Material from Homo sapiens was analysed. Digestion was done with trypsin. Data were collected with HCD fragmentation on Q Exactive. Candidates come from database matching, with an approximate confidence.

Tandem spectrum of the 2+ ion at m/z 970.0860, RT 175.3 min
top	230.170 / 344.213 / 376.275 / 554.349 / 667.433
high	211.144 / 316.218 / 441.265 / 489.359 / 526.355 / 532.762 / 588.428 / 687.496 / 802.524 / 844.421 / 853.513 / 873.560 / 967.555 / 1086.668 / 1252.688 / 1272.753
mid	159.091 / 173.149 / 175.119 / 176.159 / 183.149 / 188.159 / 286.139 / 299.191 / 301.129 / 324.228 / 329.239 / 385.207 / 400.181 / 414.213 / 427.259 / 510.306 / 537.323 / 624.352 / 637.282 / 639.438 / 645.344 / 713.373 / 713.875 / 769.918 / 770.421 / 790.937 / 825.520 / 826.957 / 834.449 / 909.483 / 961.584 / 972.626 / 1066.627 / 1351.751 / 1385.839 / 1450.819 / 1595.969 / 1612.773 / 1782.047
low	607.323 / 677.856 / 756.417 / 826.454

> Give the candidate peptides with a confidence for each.
#1 (tmt)-NPILWNVADVVIK(tmt) [0.90]

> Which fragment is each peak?
m/z 344.213: b1+
m/z 230.170: cleaved tag
m/z 554.349: b3+
m/z 667.433: b4+
m/z 376.275: y1+
m/z 489.359: y2+
m/z 588.428: y3+
m/z 441.265: b2+
m/z 526.355: a3+
m/z 687.496: y4+
m/z 316.218: a1+
m/z 967.555: b6+
m/z 873.560: y6+
m/z 853.513: b5+
m/z 1086.668: y8+
m/z 1252.688: b9+
m/z 1272.753: y9+
m/z 802.524: y5+
m/z 211.144: internal PI
m/z 972.626: y7+
m/z 183.149: internal PI-CO
m/z 1066.627: b7+
m/z 639.438: a4+
m/z 1385.839: y10+
m/z 825.520: a5+
m/z 324.228: internal PIL
m/z 961.584: p-NH3++
m/z 1595.969: y12+
m/z 1450.819: b11+
m/z 1351.751: b10+
m/z 301.129: internal WN
m/z 286.139: internal VAD
m/z 385.207: internal VADV
m/z 159.091: immonium W
m/z 510.306: internal PILW
m/z 414.213: internal LWN
m/z 537.323: b3-NH3+
m/z 624.352: internal PILWN
m/z 400.181: internal NVAD